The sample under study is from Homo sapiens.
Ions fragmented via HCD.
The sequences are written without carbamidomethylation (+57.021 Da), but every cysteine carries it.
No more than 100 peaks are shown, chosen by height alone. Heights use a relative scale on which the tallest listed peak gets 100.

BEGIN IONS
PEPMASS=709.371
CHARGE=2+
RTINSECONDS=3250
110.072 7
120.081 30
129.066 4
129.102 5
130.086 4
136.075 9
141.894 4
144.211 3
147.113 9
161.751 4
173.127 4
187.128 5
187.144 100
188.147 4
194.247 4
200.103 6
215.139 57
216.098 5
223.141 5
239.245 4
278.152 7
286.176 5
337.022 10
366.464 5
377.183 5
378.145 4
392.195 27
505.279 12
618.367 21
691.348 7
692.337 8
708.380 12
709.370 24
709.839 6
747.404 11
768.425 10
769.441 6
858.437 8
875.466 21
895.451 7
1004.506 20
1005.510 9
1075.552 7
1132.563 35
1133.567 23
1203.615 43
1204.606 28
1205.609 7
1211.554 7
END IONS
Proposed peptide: TLAGAQ[Deamidated]QELLNMK
Posterior probability: 99%
Theoretical neutral mass: 1416.7283 Da
Bonds covered: 11 of 12
Protein match: Coiled-coil domain-containing protein 107 (CCDC107, Q8WV48)
Position in protein: 140-152
Taxon: Homo sapiens
Observed mass: 1416.727 Da
Residues the ladder does not order: T1-L2
Annotation:
y1	147.113
y2	278.152
y3	392.195
y4	505.279
y5	618.367
y6	747.404
y7	875.466
y8	1004.506
y9	1075.552
y10	1132.563
y11	1203.615
b2	215.139
b3	286.176
y1-H2O	129.102
y1-NH3	130.086
y7-NH3	858.437
b9-H2O	895.451
a2	187.144
precursor++	709.370
int. AG	129.066
int. AGA	200.103
a2 isotope	188.147
y8 isotope	1005.510
y10 isotope	1133.567